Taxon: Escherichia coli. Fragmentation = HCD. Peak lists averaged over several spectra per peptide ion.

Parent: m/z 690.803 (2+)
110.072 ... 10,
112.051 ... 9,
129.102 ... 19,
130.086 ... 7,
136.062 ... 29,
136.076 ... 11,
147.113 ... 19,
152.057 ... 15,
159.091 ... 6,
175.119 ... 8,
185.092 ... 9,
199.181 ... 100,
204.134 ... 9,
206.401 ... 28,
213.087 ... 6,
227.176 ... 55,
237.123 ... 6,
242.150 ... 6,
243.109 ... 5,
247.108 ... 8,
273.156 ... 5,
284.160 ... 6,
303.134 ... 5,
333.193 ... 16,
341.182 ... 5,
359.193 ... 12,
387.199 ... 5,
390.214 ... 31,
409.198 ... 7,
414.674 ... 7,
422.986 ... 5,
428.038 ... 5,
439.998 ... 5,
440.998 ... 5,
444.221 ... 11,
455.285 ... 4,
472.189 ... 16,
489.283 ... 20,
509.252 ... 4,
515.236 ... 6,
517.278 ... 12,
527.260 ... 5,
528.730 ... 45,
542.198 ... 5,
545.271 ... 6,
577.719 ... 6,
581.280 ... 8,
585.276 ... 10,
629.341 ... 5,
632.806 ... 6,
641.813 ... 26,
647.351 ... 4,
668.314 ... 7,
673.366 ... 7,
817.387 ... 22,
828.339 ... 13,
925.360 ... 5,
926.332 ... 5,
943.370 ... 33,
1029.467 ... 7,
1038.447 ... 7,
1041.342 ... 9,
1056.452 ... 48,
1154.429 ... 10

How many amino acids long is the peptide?
It contains 12 residues.

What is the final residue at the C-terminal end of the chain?
It is lysine (K).

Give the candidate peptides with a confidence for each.
LIIDC[Carbamidomethyl]SHGNS[Phospho]GK
Match confidence: confident
Lower-ranked matches: none close

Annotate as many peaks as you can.
110.072 [immonium H], 129.102 [y(1)-H2O], 130.086 [y(1)-NH3], 147.113 [y(1)], 199.181 [a(2)], 204.134 [y(2)], 227.176 [b(2)], 273.156 [y(3)-H3PO4], 387.199 [y(4)-H3PO4], 414.674 [y(8)-H3PO4^2], 444.221 [y(5)-H3PO4], 455.285 [b(4)], 472.189 [y(9)-H3PO4^2], 528.730 [y(10)-H3PO4^2], 542.198 [y(5)], 577.719 [y(10)^2], 581.280 [y(6)-H3PO4], 585.276 [y(11)-H3PO4^2], 641.813 [precursor-H3PO4^2], 668.314 [y(7)-H3PO4], 828.339 [y(8)-H3PO4], 943.370 [y(9)-H3PO4], 1041.342 [y(9)], 1056.452 [y(10)-H3PO4], 1154.429 [y(10)]